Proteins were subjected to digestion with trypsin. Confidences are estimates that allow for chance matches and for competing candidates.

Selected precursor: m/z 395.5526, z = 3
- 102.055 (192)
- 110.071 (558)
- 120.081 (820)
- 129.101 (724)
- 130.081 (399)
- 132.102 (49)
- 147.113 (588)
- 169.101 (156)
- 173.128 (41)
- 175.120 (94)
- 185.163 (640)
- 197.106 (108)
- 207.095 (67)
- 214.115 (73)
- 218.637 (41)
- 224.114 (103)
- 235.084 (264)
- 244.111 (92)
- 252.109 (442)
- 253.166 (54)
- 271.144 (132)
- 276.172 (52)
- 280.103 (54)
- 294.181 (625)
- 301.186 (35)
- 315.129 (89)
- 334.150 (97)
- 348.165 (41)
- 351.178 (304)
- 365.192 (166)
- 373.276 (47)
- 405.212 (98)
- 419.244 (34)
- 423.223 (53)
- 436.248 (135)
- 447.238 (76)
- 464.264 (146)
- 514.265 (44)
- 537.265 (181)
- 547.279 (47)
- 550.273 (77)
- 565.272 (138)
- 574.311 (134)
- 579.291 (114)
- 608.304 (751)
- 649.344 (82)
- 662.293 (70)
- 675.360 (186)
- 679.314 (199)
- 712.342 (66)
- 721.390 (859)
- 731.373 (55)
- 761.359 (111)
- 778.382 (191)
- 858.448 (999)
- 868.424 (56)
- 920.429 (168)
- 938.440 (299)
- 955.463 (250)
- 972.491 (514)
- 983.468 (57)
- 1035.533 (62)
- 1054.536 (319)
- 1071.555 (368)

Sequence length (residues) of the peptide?
The peptide has 10 residues.

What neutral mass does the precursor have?
The value is 1183.636 Da, the product of (m/z − 1.00728) and 3.

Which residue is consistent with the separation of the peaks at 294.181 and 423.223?
It works out to 129.042, which fits glutamate (E) (residue mass 129.043).

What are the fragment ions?
y7+ = 858.448 | y6+ = 721.390 | imm. F = 120.081 | y5+ = 608.304 | y1-H2O+ = 129.101 | a2+ = 185.163 | y2+ = 294.181 | y1+ = 147.113 | imm. H = 110.071 | y8+ = 972.491 | internal NH = 252.109 | y9+ = 1071.555 | y9-NH3+ = 1054.536 | internal VNH = 351.178 | y8-NH3+ = 955.463 | imm. E = 102.055 | y4+ = 537.265 | internal NHL = 365.192 | b4+ = 464.264 | internal NH-CO = 224.114 | y3-H2O+ = 405.212 | internal ANE = 315.129 | b4-NH3+ = 447.238 | y3+ = 423.223 | y2-H2O+ = 276.172

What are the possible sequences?
LVNHLANEFK 99%

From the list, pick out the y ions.
y1, y2, y3, y4, y5, y6, y7, y8 and y9.

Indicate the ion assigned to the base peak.
Peak at m/z 858.448, assigned y7+: the last 7 residues (HLANEFK), charge 1+.

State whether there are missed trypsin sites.
Missed sites: 0.